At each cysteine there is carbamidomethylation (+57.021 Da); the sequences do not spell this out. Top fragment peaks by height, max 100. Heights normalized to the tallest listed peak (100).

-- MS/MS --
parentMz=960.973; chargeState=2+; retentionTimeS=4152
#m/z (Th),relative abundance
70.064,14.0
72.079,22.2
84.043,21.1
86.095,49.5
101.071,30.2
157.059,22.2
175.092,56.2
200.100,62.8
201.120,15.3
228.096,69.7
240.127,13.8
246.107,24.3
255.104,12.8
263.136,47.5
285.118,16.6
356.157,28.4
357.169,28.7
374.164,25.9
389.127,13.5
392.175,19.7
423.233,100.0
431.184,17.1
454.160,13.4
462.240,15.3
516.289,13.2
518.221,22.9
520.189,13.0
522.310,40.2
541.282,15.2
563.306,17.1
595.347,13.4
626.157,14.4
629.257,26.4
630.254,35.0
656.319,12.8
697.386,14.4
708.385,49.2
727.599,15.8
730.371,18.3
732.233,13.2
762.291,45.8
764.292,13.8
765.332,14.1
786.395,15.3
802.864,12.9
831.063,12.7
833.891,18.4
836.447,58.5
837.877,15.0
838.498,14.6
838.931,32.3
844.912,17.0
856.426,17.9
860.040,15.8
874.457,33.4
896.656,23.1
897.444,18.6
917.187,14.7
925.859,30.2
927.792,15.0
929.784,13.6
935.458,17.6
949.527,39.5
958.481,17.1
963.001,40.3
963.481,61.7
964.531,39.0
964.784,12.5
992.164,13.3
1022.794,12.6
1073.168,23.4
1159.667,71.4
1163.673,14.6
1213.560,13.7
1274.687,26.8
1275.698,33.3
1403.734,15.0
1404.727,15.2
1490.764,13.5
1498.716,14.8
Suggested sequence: SSAQGSEDPILQWVTFR - near certain, 99%
Modifications: none; Chemical formula: C85H129N23O28; Calculated mass: 1919.9377 Da; Cleavages seen: 11 of 16; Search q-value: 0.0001; Source protein: Chemotaxis protein CheW (ICN73_25060, A0A7L9GF45); Protein positions: 4-20; Protein's organism: Pseudomonas taiwanensis
Annotation: Imm-P at 70.064, Imm-V at 72.079, Imm-L/I at 86.095, Imm-Q at 101.071, b2-18 at 157.059, b3-18 at 228.096, b3 at 246.107, b4-18 at 356.157, b4 at 374.164, y3 at 423.233, b5 at 431.184, b6 at 518.221, y4 at 522.310, b7-18 at 629.257, y5 at 708.385, b8 at 762.291, y6 at 836.447, y7 at 949.527, y9 at 1159.667, b12 at 1213.560, y10 at 1274.687, y10 isotope at 1275.698, y11 at 1403.734, y11 isotope at 1404.727, y12 at 1490.764, b14 at 1498.716

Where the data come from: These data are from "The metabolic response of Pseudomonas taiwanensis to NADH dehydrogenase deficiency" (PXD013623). This sample is of Pseudomonas taiwanensis origin. Sample details: strain: VLB120; material: cells. Protein digestion was performed with trypsin. Instrument | 6550 iFunnel Q-TOF LC/MS.